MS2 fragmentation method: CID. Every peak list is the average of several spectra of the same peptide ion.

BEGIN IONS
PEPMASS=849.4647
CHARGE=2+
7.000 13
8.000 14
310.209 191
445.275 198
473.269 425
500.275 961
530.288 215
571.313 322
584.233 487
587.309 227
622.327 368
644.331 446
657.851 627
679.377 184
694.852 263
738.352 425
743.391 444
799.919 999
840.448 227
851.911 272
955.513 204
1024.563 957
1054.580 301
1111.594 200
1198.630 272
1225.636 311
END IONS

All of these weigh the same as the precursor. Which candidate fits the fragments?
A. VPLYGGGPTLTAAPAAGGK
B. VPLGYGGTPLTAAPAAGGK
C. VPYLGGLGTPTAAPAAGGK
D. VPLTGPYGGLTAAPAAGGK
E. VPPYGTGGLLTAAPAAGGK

A, VPLYGGGPTLTAAPAAGGK.

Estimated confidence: firm
Ions assigned:
310.209,b(3)
445.275,a(4)
473.269,b(4)
500.275,y(6)
530.288,b(5)
571.313,y(7)
587.309,b(6)
644.331,b(7)
694.852,y(16)(2+)
743.391,y(9)
799.919,y(18)(2+)
840.448,parent-H2O(2+)
955.513,b(10)
1054.580,y(12)
1111.594,y(13)
1198.630,b(13)
1225.636,y(15)